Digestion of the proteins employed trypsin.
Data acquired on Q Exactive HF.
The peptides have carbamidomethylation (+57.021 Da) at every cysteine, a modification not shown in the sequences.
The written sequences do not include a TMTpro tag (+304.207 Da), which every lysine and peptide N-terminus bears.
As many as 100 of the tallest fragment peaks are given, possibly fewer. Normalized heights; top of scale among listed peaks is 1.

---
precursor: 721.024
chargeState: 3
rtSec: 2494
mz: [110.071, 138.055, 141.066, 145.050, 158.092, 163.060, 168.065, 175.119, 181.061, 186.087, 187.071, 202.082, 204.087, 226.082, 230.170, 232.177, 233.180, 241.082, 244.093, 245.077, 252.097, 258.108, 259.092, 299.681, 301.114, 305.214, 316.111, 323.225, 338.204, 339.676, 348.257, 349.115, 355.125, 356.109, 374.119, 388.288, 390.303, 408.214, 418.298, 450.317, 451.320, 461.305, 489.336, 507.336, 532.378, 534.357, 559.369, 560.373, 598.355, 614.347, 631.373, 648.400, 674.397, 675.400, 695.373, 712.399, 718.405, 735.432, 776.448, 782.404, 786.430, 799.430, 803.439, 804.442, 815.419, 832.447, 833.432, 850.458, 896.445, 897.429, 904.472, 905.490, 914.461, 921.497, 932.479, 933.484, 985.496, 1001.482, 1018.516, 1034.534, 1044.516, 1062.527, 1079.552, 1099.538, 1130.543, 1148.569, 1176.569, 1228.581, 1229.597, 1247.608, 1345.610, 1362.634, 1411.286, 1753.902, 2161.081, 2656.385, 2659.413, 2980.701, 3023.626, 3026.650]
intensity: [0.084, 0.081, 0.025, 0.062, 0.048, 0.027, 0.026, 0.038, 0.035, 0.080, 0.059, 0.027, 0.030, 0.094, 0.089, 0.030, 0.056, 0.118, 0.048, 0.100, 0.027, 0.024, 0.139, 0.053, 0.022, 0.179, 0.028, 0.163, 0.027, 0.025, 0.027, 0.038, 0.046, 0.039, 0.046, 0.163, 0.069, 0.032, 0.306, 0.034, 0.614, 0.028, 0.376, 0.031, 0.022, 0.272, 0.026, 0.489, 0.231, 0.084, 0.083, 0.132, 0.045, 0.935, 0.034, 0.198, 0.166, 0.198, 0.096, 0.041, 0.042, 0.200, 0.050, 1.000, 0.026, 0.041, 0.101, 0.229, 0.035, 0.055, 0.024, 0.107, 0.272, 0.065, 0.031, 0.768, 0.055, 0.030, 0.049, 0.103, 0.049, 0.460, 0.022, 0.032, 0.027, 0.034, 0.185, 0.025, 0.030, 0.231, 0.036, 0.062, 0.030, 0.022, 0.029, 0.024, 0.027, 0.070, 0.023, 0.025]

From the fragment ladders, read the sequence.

The precursor is at m/z 721.024, its charge is 3+, and its neutral mass is 2160.050 Da.

The y series goes from the C-terminus, and its starting value is water plus a proton (19.018):
y1 451.320: +432.302 = K(+304.21)
y2 598.355: +147.035 = M(+15.99)
y3 712.399: +114.044 = N
y4 799.430: +87.031 = S
y5 914.461: +115.031 = D
y6 985.496: +71.035 = A
y7 1099.538: +114.042 = N
y8 1228.581: +129.043 = E
Interval from the last y ion to the full peptide (MH+): 932.48 = a stretch of undetermined residues

The b ladder begins at 1.007 (a proton) and is read from the N-terminus:
b1 418.298: +417.291 = L/I with the terminal +304.21
b2 489.336: +71.038 = A
b3 560.373: +71.037 = A
b4 675.400: +115.027 = D
b5 804.442: +129.042 = E
b6 933.484: +129.042 = E
b7 1062.527: +129.043 = E
b8 1176.569: +114.042 = N
b9 1247.608: +71.039 = A
b10 1362.634: +115.026 = D

The peptide comes out as LAADEEENADSNM(+15.99)K, calculated mass 2160.050 Da. The ladders do not distinguish L from I.

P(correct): 99%
Matched peaks: internal-NA-CO (158.092) | internal-NA (186.087) | internal-AD (187.071) | internal-SN (202.082) | internal-EN-H2O (226.082) | internal-EE-H2O (241.082) | internal-EN (244.093) | internal-DE (245.077) | internal-AAD (258.108) | internal-EE (259.092) | y2^2 (299.681) | internal-NAD (301.114) | whole tag (305.214) | internal-ADE (316.111) | internal-SNM(+15.99) (349.115) | internal-DEE-H2O (356.109) | internal-DEE (374.119) | a1 (390.303) | b1 (418.298) | y1 (451.320) | b2 (489.336) | a3 (532.378) | y2-CH4SO (534.357) | b3 (560.373) | y2 (598.355) | y3-CH4SO (648.400) | b4 (675.400) | y3-NH3 (695.373) | y3 (712.399) | y4-CH4SO (735.432) | a5 (776.448) | y4-NH3 (782.404) | b5-H2O (786.430) | y4 (799.430) | b5 (804.442) | y5-CH4SO (850.458) | y5-H2O (896.445) | y5-NH3 (897.429) | a6 (905.490) | y5 (914.461) | y6-CH4SO (921.497) | b6 (933.484) | y6 (985.496) | a7 (1034.534) | b7-H2O (1044.516) | b7 (1062.527) | y7 (1099.538) | a8 (1148.569) | b8 (1176.569) | y8 (1228.581) | b9-H2O (1229.597) | b9 (1247.608) | b10-NH3 (1345.610) | b10 (1362.634)